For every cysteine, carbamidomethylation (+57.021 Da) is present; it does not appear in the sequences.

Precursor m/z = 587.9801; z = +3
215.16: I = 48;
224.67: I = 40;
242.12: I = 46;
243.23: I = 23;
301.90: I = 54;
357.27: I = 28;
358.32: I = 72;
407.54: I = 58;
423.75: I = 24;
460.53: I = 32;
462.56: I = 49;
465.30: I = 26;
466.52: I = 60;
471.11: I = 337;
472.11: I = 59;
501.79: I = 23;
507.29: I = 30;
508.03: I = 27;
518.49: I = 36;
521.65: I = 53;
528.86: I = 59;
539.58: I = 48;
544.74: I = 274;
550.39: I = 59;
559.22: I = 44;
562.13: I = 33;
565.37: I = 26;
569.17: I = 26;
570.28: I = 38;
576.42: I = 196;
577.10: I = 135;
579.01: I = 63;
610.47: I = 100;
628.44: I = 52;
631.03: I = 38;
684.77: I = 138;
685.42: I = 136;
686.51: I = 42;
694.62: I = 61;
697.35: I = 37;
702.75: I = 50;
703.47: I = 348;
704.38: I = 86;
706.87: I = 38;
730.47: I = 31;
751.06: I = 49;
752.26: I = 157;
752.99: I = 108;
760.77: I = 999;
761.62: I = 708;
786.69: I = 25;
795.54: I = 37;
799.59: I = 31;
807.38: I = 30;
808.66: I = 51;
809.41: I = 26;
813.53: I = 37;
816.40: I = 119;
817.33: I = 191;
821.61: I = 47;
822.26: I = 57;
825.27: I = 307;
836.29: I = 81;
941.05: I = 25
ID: IQDWYDKKGPAAIQ[Deamidated]K (95%)
Share of listed intensity explained: 43%
Backbone bonds with an ion: 9 of 14
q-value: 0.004
Source protein: Keratin, type I cytoskeletal 9 (KRT9, P35527)
Organism: Homo sapiens
Precursor neutral mass: 1760.918 Da
Explained peaks:
y13++ 760.77
y12++ 703.47
y9++ 471.11
y14++ 825.27
y13-H2O++ or y13-NH3++ 752.26
y7 685.42
y14-NH3++ or y14-H2O++ 816.40
y11++ 610.47
y10++ 528.86
y6 628.44
b2 242.12
y7 M+1 686.51
y8 813.53
b3 357.27

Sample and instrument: Sampled organism(s): Serendipita vermifera MAFF 305830. Conditions of this sample: method: 2D LC-MS/MS, LTQ Orbitrap. Proteolytic enzyme: trypsin. Fragment masses are of low resolution, good to about 0.5 m/z.